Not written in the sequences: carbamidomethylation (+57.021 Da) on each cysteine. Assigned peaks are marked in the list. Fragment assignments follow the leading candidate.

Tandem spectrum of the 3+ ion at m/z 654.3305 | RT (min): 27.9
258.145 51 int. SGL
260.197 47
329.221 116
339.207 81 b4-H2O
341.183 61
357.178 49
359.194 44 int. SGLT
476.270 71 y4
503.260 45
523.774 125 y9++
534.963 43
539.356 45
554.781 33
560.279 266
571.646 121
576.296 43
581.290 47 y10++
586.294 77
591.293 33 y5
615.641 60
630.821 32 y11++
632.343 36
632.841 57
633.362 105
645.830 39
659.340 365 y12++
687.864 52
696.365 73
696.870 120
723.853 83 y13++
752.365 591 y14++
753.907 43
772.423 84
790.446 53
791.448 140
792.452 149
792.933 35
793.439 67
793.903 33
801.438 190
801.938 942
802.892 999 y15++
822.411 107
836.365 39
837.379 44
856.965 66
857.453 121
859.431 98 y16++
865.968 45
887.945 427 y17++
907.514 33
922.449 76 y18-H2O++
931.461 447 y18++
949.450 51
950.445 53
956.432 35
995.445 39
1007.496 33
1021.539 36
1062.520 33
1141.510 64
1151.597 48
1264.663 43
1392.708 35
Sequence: VSGLTGEGVDALRDDMLGR
Confidence in the match: 99%
Chemical formula: C80H137N25O30S | Mass error: +0.7 ppm | Cleavages seen: 12 of 18 | From protein: tRNA modification GTPase MnmE (mnmE, Q1CVG4) | Organism: Myxococcus xanthus | Measured neutral mass: 1959.970 Da | Stretches of unproven order: A11-D14, M16-R19

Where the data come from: Sample species: Myxococcus xanthus DK 1622. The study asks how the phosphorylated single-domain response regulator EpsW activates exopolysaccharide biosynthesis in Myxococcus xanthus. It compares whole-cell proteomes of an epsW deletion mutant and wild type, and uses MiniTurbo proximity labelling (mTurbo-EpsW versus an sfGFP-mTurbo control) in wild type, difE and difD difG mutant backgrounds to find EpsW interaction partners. Sample details: strain: DK1622 background; material: cells. The peptides come from proteins digested with trypsin. Instrument: Orbitrap Exploris 480; fragmentation: HCD.